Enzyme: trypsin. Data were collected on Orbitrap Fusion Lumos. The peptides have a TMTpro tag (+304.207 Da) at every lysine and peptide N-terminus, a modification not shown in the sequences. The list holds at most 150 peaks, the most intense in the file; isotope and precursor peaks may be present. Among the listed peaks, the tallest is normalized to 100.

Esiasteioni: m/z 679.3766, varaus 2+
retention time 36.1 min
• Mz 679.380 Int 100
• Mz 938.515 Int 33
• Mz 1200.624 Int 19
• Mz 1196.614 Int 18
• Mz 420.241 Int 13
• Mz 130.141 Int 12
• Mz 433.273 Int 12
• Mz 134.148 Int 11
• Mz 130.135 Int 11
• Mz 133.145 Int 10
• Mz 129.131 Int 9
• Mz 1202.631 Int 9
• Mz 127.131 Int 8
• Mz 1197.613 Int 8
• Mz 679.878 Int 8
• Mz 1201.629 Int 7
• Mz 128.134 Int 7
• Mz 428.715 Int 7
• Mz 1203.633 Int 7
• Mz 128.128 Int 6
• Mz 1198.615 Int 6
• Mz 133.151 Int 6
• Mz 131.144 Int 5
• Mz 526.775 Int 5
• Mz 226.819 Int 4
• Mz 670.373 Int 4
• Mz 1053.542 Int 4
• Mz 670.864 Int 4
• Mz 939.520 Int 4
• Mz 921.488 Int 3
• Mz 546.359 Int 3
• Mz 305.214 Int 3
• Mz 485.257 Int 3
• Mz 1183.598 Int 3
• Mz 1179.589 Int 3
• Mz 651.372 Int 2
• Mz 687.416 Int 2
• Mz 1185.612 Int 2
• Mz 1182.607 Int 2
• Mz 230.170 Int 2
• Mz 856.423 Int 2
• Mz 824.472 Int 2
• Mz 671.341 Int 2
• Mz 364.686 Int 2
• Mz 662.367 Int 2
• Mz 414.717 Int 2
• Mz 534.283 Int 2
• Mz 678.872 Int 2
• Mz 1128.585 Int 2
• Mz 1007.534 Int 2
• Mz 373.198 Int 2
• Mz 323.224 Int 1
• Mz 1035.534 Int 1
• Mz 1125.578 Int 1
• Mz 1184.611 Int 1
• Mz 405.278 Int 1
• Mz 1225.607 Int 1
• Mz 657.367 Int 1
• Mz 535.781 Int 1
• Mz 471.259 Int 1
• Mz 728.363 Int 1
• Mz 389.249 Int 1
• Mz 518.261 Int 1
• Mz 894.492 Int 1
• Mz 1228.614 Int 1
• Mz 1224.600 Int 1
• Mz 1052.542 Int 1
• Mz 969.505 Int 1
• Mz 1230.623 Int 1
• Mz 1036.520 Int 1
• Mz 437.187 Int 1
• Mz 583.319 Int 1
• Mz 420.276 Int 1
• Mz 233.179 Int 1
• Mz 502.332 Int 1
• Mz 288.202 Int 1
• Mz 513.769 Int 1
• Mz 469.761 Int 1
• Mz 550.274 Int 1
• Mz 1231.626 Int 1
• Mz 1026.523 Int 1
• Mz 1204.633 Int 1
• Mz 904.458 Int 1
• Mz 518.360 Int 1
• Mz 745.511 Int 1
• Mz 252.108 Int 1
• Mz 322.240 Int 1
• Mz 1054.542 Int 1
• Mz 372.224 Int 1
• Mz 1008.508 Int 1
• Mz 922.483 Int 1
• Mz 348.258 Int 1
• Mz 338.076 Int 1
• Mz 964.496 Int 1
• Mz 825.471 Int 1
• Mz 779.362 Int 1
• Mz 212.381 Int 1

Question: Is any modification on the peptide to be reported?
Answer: Affirmative: deamidation on N1.

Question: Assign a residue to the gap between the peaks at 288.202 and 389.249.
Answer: Spacing 101.047 -> threonine (T), residue mass 101.048.

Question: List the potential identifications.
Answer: N[+0.9840]NHGQITIR - 0.99

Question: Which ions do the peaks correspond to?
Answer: 679.380 -> prec++, 938.515 -> y8, 420.241 -> b1, 130.141 -> reporter ion, 134.148 -> reporter ion, 130.135 -> reporter ion, 133.145 -> reporter ion, 129.131 -> reporter ion, 127.131 -> reporter ion, 679.878 -> prec++ M+1, 128.134 -> reporter ion, 428.715 -> b5++, 128.128 -> reporter ion, 133.151 -> reporter ion, 131.144 -> reporter ion, 526.775 -> b7-H2O++, 670.373 -> prec-H2O++, 670.864 -> prec-NH3++, 939.520 -> y8 M+1, 921.488 -> y8-NH3, 305.214 -> intact tag, 485.257 -> b6++, 687.416 -> y6, 856.423 -> b5, 824.472 -> y7, 671.341 -> b3, 364.686 -> b4++, 534.283 -> b2, 535.781 -> b7++, 728.363 -> b4, 389.249 -> y3, 1052.542 -> b7-H2O, 969.505 -> b6, 437.187 -> NHGQ internal, 583.319 -> b8-H2O++, 502.332 -> y4, 288.202 -> y2, 469.761 -> y8++, 252.108 -> NH internal, 372.224 -> y3-NH3, 825.471 -> y7 M+1

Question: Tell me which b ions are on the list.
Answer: b1, b2, b3, b4, b5, b6 and b7.

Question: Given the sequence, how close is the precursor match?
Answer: The theoretical m/z is 679.3790, which gives an error of -3.5 ppm.

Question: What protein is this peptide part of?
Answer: Large ribosomal subunit protein uL2 (rplB, Q6MJ17), residues 44 to 52.

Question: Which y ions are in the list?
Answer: y2, y3, y4, y6, y7 and y8.